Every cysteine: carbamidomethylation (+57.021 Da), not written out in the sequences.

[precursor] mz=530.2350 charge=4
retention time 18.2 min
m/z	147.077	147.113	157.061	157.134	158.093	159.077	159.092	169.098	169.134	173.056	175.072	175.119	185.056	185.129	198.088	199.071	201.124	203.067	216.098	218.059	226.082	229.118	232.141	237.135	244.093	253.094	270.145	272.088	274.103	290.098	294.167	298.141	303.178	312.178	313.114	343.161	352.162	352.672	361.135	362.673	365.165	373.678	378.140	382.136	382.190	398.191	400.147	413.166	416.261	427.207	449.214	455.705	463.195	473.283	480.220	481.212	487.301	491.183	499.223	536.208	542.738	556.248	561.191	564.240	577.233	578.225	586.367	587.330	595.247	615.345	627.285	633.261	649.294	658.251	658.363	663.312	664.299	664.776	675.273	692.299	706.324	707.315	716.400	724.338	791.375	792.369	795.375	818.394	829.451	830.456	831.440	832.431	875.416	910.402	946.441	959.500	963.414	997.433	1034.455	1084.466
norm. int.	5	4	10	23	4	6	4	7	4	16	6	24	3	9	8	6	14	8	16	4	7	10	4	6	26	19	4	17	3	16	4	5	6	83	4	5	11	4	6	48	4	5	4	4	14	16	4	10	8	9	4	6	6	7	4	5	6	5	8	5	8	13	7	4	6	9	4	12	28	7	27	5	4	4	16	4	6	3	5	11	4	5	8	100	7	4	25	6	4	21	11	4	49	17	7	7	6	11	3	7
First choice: NEVHDPVDGASSDAPAEDHR
How sure: confident
Other candidates: n/a
Molecular formula: C85H128N28O36
Error: +3.0 ppm
Cleavages seen: 17 of 19
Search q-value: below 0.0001
Annotated peaks:
724.338	y6
312.178	y2
362.673	y6^2
595.247	b5
627.285	y5
244.093	b2
795.375	y7
175.119	y1
253.094	internal HD
910.402	y8
272.088	internal SSD-H2O
290.098	internal SSD
398.191	y7^2
173.056	internal DG
216.098	a2
201.124	internal EV-CO
556.248	y4
352.162	internal VHD
997.433	y9
692.299	b6
229.118	internal EV
413.166	internal PAED
157.061	internal SS-H2O
578.225	b5-NH3
427.207	y3
203.067	internal SD
542.738	y10^2
499.223	y9^2
1084.466	y10
226.082	b2-H2O
791.375	b7
169.098	internal AP
175.072	internal SS
963.414	b9
159.077	internal AS
577.233	b5-H2O
455.705	y8^2
361.135	internal ASSD
237.135	internal VH
463.195	b4-NH3
675.273	b6-NH3
343.161	b3
298.141	internal PAE
707.315	y6-NH3
147.077	internal SS-CO
158.093	y1-NH3
294.167	y2-H2O
706.324	y6-H2O
480.220	b4
382.136	internal EDH
449.214	internal VHDP
274.103	internal SDA
1034.455	b10
185.056	internal SD-H2O

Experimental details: Cleaved with trypsin. The method of fragmentation was HCD.